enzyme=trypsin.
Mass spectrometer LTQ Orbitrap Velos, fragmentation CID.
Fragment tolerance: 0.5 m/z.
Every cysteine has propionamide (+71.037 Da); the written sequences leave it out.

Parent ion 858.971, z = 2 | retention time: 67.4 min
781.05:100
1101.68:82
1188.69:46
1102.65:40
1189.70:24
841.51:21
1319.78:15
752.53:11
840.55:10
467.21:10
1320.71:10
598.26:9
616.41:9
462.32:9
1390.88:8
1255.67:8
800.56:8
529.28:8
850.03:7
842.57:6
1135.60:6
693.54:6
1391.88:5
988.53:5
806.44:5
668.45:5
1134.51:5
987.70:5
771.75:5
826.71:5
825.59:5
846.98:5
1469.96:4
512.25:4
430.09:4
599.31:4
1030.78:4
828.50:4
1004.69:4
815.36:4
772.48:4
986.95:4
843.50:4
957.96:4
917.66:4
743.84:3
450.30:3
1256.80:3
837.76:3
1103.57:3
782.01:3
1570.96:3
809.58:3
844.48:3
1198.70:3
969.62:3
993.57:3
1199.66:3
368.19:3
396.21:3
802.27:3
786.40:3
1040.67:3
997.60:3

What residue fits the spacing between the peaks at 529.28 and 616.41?
The spacing of 87.13 matches serine (S), whose residue mass is 87.03.

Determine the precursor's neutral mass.
From (m/z − 1.00728) × 2 we get 1715.927 Da.

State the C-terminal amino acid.
Lysine, i.e. K.

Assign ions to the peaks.
462.32 (y4); 512.25 (b5-NH3); 529.28 (b5); 598.26 (b6-H2O); 616.41 (b6); 752.53 (y14 2+); 800.56 (y7); 809.58 (y15 2+); 840.55 (y8-NH3); 850.03 (parent-H2O 2+); 997.60 (b10-NH3); 1004.69 (y9); 1101.68 (y10); 1102.65 (y10 isotope); 1188.69 (y11); 1189.70 (y11 isotope); 1255.67 (b12); 1256.80 (b12 isotope); 1319.78 (y12); 1320.71 (y12 isotope); 1390.88 (y13); 1391.88 (y13 isotope); 1469.96 (b14); 1570.96 (b15)

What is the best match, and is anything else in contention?
VNIAMSPFGPQITITK [99%]

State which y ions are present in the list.
y4, y7, y9, y10, y11, y12, y13, y14 and y15.